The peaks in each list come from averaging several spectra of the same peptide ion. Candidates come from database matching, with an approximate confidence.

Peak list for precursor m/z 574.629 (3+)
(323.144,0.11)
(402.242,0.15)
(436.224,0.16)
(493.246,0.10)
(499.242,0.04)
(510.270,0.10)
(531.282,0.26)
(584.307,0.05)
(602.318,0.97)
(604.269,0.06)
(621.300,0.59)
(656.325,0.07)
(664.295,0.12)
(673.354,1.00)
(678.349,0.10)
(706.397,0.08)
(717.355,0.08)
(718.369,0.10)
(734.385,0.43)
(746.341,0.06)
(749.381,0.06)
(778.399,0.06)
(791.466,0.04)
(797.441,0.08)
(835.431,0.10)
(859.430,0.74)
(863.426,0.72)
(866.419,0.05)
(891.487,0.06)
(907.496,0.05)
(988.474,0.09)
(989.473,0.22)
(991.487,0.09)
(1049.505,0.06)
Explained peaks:
  402.24 y3 +NLR
  531.28 y4 +E
  602.32 y5 +A
  673.35 y6 +A
  859.43 y7 +W
  988.47 y8 +E
  323.14 b3 +NAH
  436.22 b4 +L
  493.25 b5 +G
  621.30 b6 +Q
  734.39 b7 +L
  863.43 b8 +E
  1049.51 b9 +W
  584.31 y5-H2O
  656.33 y6-NH3
  717.36 b7-NH3
  706.40 a7
  835.43 a8
Rank 1: NAHLGQLEWAAENLR 99%
Modified residues: none
Molecular formula: C75H116N24O23
Backbone bonds with an ion: 10 of 14
Stretches of unproven order: N1-H3, N13-R15

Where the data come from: Biological source: Zea mays. Fragmentation type: CID.